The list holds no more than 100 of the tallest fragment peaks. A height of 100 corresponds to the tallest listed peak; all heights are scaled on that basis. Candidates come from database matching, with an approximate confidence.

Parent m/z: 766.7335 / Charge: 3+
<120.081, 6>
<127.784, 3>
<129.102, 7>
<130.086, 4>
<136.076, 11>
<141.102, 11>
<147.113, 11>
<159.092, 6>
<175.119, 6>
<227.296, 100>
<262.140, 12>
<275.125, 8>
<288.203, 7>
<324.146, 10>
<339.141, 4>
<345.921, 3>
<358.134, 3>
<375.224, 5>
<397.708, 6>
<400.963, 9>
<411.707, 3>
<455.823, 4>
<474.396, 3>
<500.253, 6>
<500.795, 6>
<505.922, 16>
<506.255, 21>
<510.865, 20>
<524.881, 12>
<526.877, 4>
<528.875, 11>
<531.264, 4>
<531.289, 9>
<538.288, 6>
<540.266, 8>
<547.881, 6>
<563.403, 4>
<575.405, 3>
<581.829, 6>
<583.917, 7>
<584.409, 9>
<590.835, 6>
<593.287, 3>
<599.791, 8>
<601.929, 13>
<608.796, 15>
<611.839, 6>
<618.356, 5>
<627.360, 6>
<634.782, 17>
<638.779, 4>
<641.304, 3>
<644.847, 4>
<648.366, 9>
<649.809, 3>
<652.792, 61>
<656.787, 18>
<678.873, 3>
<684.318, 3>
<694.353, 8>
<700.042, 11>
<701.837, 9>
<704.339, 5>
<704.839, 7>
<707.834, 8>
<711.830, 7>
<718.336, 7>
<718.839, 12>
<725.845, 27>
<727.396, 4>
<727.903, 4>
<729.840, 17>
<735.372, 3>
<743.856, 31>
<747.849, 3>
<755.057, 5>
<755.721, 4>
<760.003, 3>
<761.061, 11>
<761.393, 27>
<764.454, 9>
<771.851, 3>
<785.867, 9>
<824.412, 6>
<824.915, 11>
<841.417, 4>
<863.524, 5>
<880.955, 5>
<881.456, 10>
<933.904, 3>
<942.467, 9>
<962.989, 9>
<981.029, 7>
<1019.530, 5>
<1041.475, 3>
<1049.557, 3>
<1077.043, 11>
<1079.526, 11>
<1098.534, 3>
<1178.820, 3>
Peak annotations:
761.393  parent-NH3 3+ isotope
718.839  b(13) 2+ isotope
262.140  y(2)
136.076  imm(Y)
761.061  parent-NH3 3+
1079.526  b(10)-H2O
147.113  y(1)
824.915  b(15) 2+ isotope
881.456  b(16) 2+ isotope
764.454  y(6)
540.266  b(10)-H2O 2+
129.102  y(1)-H2O
718.336  b(13) 2+
538.288  y(4)
824.412  b(15) 2+
500.795  y(8) 2+
863.524  y(7)
880.955  b(16) 2+
375.224  y(3)
130.086  y(1)-NH3
339.141  b(3)
644.847  y(11) 2+
649.809  b(12) 2+
Candidate peptides:
1) SNHVSRTEVSSNHVLIYLDK (highly likely, 90%)
Mods: none
Chemical formula: C99H160N30O33
Theoretical neutral mass: 2297.1764 Da
Mass error: +1.0 ppm
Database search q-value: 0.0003
Protein's organism: Homo sapiens
Precursor neutral mass: 2297.179 Da
Order not shown by the fragments: S1-H3, V4-V9, S10-N12

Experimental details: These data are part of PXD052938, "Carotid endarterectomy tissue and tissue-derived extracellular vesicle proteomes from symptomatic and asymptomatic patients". Source organism: Homo sapiens. The protein sample was treated with trypsin for digestion. MS2 spectra: HCD, acquired on Orbitrap Exploris 480.